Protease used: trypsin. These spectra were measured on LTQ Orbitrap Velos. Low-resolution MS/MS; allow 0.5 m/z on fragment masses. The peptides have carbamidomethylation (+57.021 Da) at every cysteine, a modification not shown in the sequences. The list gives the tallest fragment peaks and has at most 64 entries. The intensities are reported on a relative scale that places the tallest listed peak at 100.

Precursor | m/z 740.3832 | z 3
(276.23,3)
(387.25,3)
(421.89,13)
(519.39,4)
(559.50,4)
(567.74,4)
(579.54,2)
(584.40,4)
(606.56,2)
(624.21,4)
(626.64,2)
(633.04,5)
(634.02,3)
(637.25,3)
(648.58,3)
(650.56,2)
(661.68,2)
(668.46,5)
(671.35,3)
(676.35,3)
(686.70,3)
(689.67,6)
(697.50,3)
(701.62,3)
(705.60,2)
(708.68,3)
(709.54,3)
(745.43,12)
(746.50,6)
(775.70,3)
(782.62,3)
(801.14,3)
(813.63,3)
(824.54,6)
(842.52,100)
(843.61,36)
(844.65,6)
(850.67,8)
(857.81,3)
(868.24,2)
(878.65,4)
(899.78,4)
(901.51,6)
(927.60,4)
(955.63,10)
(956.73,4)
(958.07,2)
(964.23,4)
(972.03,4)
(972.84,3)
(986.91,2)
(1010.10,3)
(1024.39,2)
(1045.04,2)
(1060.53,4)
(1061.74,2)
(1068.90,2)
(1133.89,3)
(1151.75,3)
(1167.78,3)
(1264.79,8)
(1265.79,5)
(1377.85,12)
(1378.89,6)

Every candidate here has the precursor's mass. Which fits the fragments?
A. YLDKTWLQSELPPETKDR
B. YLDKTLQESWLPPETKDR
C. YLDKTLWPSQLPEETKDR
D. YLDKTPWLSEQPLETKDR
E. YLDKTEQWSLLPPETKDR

Pick E, YLDKTEQWSLLPPETKDR. Matched b and y ions by option: 14 for A, 13 for B, 6 for C, 6 for D and 17 for E.

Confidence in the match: 0.99
Peak labels: 421.89 (y7++); 519.39 (y4+); 633.04 (b10++); 745.43 (y6+); 746.50 (y6+ iso1); 824.54 (y7-H2O+); 842.52 (y7+); 843.61 (y7+ iso1); 878.65 (b7+); 901.51 (b15++); 955.63 (y8+); 956.73 (y8+ iso1); 1151.75 (b9+); 1264.79 (b10+); 1265.79 (b10+ iso1); 1377.85 (b11+); 1378.89 (b11+ iso1)